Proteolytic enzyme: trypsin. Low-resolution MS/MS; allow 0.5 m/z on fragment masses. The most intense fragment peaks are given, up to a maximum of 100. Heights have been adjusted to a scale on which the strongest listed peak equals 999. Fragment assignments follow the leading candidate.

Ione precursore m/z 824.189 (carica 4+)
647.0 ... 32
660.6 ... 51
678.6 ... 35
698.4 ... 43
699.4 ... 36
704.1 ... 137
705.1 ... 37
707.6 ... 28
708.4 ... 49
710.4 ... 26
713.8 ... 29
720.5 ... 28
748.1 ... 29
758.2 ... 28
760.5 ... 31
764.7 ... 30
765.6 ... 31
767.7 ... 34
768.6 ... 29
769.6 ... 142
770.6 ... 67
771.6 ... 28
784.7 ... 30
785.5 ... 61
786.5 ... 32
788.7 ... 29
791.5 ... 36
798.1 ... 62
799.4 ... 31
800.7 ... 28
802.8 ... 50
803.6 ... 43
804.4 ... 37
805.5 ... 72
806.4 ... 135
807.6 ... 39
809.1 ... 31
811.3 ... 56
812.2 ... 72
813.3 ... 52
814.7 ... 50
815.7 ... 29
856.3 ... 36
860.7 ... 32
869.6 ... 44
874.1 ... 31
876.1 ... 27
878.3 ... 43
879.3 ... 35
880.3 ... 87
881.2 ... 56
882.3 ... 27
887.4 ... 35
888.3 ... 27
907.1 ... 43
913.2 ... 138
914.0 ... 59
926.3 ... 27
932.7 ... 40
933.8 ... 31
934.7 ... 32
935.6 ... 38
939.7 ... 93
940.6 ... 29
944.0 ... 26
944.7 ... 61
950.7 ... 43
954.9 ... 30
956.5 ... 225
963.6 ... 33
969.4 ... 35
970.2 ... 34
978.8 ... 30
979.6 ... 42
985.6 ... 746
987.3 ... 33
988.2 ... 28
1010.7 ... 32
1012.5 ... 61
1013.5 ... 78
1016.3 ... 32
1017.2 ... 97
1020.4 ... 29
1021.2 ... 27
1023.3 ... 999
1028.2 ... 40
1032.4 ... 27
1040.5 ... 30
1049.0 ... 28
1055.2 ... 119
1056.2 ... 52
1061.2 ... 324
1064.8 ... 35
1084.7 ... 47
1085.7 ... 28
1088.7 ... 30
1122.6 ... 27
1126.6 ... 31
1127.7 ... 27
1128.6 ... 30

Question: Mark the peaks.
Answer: y9 (1013.5); y10 (1126.6); y19^3 (704.1); y25^3 (913.2); y26^3 (956.5); y27^3 (985.6); y28^3 (1023.3); y29^3 (1061.2); y24^3 or y8-18 (880.3); y10 isotope (1127.7)

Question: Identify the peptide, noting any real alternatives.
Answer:
1) INLSEVADTLKGDWVILATQLDISGDEIHK: 98%

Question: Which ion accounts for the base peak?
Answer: The signal at m/z 1023.3 corresponds to y28^3, namely the last 28 residues (LSEVADTLKGDWVILATQLDISGDEIHK), charge 3+.

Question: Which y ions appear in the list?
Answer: y9, y10, y19, y25, y26, y27, y28 and y29.